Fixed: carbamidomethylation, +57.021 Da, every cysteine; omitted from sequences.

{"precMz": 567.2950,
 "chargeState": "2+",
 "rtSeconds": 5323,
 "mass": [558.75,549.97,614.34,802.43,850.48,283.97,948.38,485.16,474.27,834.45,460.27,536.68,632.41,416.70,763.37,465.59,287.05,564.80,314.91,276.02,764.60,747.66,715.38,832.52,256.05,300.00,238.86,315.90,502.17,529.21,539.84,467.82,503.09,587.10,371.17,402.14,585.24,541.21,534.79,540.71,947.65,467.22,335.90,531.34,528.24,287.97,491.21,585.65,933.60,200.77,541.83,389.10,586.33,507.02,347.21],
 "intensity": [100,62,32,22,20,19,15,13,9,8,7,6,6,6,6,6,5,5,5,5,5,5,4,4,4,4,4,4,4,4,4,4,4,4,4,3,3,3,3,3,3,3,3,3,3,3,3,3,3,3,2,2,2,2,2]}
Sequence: WPSMTAAITR
Conf.: confident
Formula: C50H80N14O14S; Monoisotopic mass: 1132.5699 Da; Precursor error: +4.9 ppm; Protein match: DsrB: sulfite reductase, dissimilatory-type, beta subunit (dsrB, K0NCW7); Measured neutral mass: 1132.575 Da; Order taken from the database: W1-P2, T9-R10
Fragment assignments:
m/z 614.34: y6-H2O+
m/z 850.48: y8+
m/z 283.97: b2+
m/z 485.16: b4-NH3+
m/z 474.27: a4+ or y9++
m/z 460.27: y4+
m/z 632.41: y6+
m/z 763.37: y7+
m/z 276.02: y2+
m/z 256.05: a2+
m/z 502.17: b4+
m/z 585.24: b5-H2O+
m/z 531.34: y5+
m/z 389.10: y3+

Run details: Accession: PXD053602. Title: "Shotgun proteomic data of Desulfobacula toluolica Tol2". The sample is from Desulfobacula toluolica Tol2. The study compares proteomes of the sulfate-reducing bacterium Desulfobacula toluolica Tol2 grown on different organic substrates, as part of a comparative proteogenomic analysis of six Desulfobacteraceae members. Soluble proteins were analysed by gel-free shotgun proteomics for each substrate condition. Sample details: strain: Tol2; material: cells. Digested with trypsin. Spectra were acquired on Bruker Daltonics amaZon series. Fragment m/z values are accurate only to about 0.5.